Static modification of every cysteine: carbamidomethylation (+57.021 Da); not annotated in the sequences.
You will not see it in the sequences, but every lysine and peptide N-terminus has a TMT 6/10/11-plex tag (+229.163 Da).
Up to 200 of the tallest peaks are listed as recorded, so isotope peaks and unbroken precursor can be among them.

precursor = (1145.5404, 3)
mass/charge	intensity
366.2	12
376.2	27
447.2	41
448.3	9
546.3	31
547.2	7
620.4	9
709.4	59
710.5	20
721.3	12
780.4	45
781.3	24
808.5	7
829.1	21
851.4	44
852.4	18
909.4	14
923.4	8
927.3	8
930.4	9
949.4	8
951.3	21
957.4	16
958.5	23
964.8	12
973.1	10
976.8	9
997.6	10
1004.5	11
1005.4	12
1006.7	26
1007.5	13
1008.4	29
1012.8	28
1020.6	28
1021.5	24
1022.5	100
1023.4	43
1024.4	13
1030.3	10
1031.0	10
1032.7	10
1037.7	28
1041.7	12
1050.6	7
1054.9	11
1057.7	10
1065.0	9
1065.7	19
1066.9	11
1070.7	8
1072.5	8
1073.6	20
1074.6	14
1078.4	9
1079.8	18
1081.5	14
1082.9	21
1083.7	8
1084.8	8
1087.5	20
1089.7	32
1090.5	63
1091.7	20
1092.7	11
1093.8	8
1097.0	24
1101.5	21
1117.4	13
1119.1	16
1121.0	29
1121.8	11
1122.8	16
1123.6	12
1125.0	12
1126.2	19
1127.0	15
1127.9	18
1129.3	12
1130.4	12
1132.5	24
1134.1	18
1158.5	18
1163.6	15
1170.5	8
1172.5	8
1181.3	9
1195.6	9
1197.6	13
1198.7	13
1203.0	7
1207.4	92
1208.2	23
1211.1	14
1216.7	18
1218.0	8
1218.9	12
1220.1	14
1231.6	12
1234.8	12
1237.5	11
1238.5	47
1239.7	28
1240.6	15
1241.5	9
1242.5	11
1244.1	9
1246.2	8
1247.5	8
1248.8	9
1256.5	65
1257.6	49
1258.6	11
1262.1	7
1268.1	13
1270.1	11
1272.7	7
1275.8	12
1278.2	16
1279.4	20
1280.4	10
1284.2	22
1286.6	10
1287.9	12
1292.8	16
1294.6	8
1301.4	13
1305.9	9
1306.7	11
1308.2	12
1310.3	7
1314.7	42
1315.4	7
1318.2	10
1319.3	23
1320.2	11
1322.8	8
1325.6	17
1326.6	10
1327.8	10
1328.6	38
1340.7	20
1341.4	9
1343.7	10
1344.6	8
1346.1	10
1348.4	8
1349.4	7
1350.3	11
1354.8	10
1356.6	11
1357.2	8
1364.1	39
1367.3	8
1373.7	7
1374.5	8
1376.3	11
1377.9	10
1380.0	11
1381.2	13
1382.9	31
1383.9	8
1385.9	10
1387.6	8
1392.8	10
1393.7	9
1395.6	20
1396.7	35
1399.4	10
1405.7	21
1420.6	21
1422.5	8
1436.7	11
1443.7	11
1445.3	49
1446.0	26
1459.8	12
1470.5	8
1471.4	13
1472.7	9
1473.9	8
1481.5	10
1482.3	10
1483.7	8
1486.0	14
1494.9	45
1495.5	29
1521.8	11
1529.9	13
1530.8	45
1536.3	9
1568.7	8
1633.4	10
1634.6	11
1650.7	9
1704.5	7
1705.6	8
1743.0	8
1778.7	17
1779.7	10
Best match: NFETSTLSFS[Phospho]PEENFGDDSGLAAYVAK
Confidence in the match: favoured
Runners-up: NFETSTLS[Phospho]FSPEENFGDDSGLAAYVAK (outside chance); NFETS[Phospho]TLSFSPEENFGDDSGLAAYVAK (outside chance)
Same sequence; the site is what is uncertain.
Neutral mass: 3433.599 Da
Peak annotations under the best match:
mz,ion
376.2,y1
447.2,y2
448.3,y2 13C
546.3,y3
547.2,y3 13C
709.4,y4
710.5,y4 13C
721.3,b4
780.4,y5
781.3,y5 13C
808.5,b5
829.1,y14(2+)
851.4,y6
852.4,y6 13C
909.4,b6
1005.4,b7-NH3
1006.7,y17(2+)
1020.6,b15(2+)
1021.5,y8
1022.5,b7
1023.4,b7 13C
1089.7,y18(2+)
1163.6,y19(2+)
1207.4,b19(2+) or y20(2+)
1238.5,b9-H2O
1256.5,b9
1257.6,b9 13C
1325.6,b10-H3PO4
1326.6,b10-H3PO4 13C
1328.6,b22(2+)
1364.1,b23(2+)
1395.6,y12
1445.3,b24(2+)
1472.7,y25(2+)
1494.9,b25(2+)
1778.7,b13
1779.7,b13 13C

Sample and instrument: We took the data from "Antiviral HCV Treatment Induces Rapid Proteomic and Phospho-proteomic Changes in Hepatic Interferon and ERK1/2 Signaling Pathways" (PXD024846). Taxon: Homo sapiens. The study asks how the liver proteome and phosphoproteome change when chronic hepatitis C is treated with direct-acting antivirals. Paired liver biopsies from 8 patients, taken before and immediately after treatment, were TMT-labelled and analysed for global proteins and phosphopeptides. Experimental condition: material: liver biopsy; clinical group: chronic hepatitis C virus infection; treatment: before and after direct-acting antiviral therapy mixed in TMT plex. Tandem mass spectra were obtained on Orbitrap Fusion. Fragment masses are of low resolution, good to about 0.5 m/z.